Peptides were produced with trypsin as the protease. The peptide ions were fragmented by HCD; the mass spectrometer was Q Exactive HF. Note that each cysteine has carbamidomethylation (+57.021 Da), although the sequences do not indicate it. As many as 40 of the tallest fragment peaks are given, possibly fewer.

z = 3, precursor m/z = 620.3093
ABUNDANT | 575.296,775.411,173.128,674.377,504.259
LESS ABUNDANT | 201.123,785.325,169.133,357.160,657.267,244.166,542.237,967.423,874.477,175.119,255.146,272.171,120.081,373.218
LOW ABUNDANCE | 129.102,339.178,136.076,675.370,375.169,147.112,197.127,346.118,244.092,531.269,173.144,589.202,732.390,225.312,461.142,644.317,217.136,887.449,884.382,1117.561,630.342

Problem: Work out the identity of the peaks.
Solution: [(175.119, "y1"), (272.171, "y2"), (373.218, "y3"), (504.259, "y4"), (575.296, "y5"), (775.411, "y7"), (874.477, "y8"), (1117.561, "y10"), (201.123, "b2"), (255.146, "y2-NH3"), (967.423, "b9-H2O"), (173.128, "a2"), (169.133, "PV-CO internal"), (197.127, "PV internal"), (244.092, "QD internal"), (346.118, "CGQ internal"), (357.160, "PVC internal"), (461.142, "CGQD internal"), (542.237, "PVCGQ internal"), (657.267, "PVCGQD internal")]

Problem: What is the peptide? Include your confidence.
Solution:
1) SIPVCGQDQVTVAMTPR - firm

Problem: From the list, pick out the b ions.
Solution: b2.